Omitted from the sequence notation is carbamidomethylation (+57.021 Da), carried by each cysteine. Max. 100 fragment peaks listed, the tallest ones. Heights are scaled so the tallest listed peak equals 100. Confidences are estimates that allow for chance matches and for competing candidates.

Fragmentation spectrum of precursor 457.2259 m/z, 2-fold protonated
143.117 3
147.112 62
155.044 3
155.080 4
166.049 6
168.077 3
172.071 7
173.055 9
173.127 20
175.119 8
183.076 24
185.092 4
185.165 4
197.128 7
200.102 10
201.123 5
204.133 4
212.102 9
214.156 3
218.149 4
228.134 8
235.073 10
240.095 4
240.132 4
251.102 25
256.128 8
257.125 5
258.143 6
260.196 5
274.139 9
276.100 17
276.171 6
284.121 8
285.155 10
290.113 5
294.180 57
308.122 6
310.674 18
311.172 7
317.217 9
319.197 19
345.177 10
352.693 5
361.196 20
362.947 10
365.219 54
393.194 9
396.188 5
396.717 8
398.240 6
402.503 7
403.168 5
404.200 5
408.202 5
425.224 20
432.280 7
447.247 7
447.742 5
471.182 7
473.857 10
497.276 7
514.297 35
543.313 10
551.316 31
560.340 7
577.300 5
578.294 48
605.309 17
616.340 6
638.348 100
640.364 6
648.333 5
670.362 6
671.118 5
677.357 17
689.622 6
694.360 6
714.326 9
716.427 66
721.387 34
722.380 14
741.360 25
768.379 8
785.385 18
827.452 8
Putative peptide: GAM[Oxidation]SSVAFK (0.99)
PTMs: oxidation on M3
Elemental formula: C39H64N10O13S
Share of listed intensity explained: 43%
Cleavages seen: 6 of 8
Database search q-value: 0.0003
From protein: ADP-L-glycero-D-manno-heptose-6-epimerase (hldD, A0A1Z3N4J7)
Taxon: Bdellovibrio bacteriovorus
Observed mass: 912.437 Da
Residues whose order the peaks leave open: G1-A2, S5-V6
Assignments: y1 (147.11), b3-CH4SO (212.10), int SVA-H2O (240.13), int SSV-H2O (256.13), int SVA (258.14), int SSV (274.14), b3 (276.10), y2-H2O (276.17), y2 (294.18), y6-H2O++ (310.67), int SSVA (345.18), y7-CH4SO++ (361.20), y3 (365.22), y7++ (393.19), p-CH4SO++ (425.22), y5 (551.32), y6 (638.35), y7-CH4SO (721.39), y7 (785.39)

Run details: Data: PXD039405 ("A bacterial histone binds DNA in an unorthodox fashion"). Recorded for this sample: organism: Bdellovibrio bacteriovorus; material: cells; extract: whole cell extract; method: Q Exactive, HCD, 120 min gradient. The proteins were cleaved with trypsin. The fragmentation method was HCD.